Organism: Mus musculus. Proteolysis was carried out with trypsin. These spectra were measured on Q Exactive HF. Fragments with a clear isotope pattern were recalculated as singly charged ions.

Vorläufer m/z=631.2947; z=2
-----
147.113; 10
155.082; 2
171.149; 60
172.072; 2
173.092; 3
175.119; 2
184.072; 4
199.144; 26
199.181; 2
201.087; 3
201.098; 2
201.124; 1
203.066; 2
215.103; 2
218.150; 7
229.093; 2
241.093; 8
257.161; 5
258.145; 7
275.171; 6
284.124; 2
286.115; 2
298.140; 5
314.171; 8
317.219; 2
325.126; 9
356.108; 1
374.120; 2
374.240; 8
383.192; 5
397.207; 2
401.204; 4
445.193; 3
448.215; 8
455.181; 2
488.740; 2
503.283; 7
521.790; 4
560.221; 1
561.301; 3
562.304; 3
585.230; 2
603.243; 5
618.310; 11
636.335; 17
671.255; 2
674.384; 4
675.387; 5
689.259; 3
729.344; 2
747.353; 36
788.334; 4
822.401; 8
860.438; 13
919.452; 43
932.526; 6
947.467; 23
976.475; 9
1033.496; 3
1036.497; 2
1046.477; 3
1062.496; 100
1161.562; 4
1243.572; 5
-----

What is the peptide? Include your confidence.
GGGGGGPGEGFDVAK
Confidence in the match: 99%

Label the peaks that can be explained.
147.11 y(1), 172.07 b(3), 201.10 a(4), 201.12 y(2)-NH3, 218.15 y(2), 229.09 b(4), 284.12 int PGE, 286.12 b(5), 317.22 y(3), 325.13 b(6)-H2O, 383.19 y(7)++, 488.74 y(10)++, 561.30 y(5)-H2O, 603.24 int PGEGFD, 636.34 y(6), 822.40 y(8), 919.45 y(9), 976.48 y(10), 1033.50 y(11)

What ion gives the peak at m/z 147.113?
The peak at m/z 147.113 belongs to y(1), i.e. the last residue (K), charge 1+.